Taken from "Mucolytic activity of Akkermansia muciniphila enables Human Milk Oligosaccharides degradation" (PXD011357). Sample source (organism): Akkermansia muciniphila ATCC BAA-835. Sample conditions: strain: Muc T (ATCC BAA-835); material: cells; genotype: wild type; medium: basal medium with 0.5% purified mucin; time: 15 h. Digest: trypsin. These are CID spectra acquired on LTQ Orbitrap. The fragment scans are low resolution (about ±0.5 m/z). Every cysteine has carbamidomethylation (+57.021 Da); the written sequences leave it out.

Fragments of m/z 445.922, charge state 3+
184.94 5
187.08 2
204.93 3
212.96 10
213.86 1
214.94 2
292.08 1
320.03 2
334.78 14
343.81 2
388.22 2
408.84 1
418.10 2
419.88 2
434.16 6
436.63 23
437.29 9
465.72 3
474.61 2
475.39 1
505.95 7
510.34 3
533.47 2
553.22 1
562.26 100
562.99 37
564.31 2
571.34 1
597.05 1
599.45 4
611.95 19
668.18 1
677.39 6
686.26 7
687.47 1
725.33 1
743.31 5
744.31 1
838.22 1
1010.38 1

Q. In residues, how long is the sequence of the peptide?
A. The peptide is 12 residues long.

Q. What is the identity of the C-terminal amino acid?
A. Lysine, i.e. K.

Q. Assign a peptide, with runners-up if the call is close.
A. IVLGDISYAEKK
Match probability: 0.99
Alternatives: none close

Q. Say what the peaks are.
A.
  505.95 y9^2+
  562.26 y10^2+ +L
  611.95 y11^2+ +V
  212.96 b2 +IV

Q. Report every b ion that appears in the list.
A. b2.

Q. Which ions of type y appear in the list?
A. y9, y10 and y11.

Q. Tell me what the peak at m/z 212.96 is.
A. It is b2 at m/z 212.96: the first 2 residues (IV), charge 1+.